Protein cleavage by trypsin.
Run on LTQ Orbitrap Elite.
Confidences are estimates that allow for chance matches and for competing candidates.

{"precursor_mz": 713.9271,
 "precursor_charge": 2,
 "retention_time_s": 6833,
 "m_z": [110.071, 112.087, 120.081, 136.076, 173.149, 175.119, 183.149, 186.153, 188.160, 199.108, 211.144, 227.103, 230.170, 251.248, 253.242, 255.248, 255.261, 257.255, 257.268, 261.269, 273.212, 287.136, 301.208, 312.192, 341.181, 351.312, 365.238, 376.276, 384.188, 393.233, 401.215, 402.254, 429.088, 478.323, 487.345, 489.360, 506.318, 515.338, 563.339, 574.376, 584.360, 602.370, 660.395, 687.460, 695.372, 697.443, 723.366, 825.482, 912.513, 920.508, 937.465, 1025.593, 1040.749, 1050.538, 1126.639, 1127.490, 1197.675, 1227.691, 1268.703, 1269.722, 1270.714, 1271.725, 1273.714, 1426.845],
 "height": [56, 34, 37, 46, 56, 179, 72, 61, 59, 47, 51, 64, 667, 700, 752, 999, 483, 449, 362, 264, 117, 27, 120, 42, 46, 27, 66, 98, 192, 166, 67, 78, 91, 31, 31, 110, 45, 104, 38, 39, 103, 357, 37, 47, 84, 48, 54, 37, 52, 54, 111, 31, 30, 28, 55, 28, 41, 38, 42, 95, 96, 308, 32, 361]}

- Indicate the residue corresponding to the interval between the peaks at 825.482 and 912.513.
  For a gap of 87.031, the match is serine (S), with residue mass 87.032.

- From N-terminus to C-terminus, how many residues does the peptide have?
  Number of residues: 11.

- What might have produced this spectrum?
  [+229.1629]-ATLSIPITPER
Confidence: 99%

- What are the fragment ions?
  175.12 = y1; 401.22 = y3; 825.48 = y7; 912.51 = y8; 1025.59 = y9; 1126.64 = y10; 301.21 = b1; 402.25 = b2; 515.34 = b3; 602.37 = b4; 287.14 = y2-17; 384.19 = y3-17; 695.37 = y6-17; 584.36 = b4-18; 697.44 = b5-18; 273.21 = a1; 487.35 = a3; 574.38 = a4; 1426.85 = p; 112.09 = R-17 immonium; 230.17 = intact tag

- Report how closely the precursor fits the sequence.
  Calculation gives m/z 713.9270, hence an error of +0.2 ppm.

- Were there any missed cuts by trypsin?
  None.

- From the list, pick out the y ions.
  y1, y3, y7, y8, y9 and y10.